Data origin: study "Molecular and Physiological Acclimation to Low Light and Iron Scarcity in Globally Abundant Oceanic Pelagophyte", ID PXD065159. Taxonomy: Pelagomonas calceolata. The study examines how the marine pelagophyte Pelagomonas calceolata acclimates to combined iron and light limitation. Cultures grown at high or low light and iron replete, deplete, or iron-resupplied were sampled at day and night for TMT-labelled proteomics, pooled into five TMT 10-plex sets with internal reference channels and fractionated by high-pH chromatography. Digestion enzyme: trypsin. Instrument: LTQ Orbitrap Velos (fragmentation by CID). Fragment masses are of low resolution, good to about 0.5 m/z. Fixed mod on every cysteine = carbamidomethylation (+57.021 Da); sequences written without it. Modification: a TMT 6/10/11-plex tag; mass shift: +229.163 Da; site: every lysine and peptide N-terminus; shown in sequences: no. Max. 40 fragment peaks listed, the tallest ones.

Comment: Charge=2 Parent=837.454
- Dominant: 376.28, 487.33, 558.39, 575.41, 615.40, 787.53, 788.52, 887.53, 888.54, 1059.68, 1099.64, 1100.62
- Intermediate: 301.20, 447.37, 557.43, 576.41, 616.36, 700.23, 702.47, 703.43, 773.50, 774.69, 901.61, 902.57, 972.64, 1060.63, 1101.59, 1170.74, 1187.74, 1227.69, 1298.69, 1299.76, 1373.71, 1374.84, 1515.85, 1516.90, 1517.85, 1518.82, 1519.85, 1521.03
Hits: {"AWQSANPDQAK": "very high"}
Chemical formula: C68[13C]8H118N18[15N]2O22
Calculated monoisotopic mass: 1672.8939 Da
Explained intensity: 87%
Backbone bonds with an ion: 9 of 10
Neutral mass: 1672.893 Da
Ions assigned:
301.20  b1
376.28  y1
447.37  y2
487.33  b2
557.43  y3-H2O
558.39  y3-NH3
575.41  y3
576.41  y3 iso1
615.40  b3
616.36  b3 iso1
702.47  b4
703.43  b4 iso1
773.50  b5
774.69  b5 iso1
787.53  y5
788.52  y5 iso1
887.53  b6
888.54  b6 iso1
901.61  y6
902.57  y6 iso1
972.64  y7
1059.68  y8
1060.63  y8 iso1
1099.64  b8
1100.62  b8 iso1
1170.74  y9-NH3
1187.74  y9
1227.69  b9
1298.69  b10
1299.76  b10 iso1
1373.71  y10